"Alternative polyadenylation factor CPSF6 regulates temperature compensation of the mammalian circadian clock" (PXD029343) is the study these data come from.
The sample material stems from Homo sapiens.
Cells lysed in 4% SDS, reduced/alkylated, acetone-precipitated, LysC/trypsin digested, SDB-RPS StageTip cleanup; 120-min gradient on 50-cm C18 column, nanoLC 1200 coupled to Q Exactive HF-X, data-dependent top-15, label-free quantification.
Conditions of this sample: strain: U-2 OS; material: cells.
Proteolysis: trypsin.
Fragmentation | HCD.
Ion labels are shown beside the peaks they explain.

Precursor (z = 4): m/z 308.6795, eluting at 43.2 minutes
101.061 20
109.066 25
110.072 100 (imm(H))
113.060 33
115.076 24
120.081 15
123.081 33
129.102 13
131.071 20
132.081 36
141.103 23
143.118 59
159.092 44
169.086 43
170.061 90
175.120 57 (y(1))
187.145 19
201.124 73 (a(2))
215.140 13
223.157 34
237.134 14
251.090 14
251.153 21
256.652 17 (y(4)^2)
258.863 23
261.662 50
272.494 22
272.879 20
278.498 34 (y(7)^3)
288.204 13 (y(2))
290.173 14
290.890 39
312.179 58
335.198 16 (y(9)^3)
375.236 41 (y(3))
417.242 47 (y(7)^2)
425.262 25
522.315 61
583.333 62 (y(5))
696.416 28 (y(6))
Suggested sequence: DLAVHIAHSLR
Probability: 99%
PTMs: none
Calculated monoisotopic mass: 1230.6833 Da
Backbone bonds with an ion: 8 of 10
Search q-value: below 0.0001
Source protein: Alanyl-tRNA editing protein Aarsd1 (AARSD1, Q9BTE6)
Residues: 295-305
Taxon: Homo sapiens
Measured neutral mass: 1230.689 Da
Order taken from the database: D1-L2, A3-V4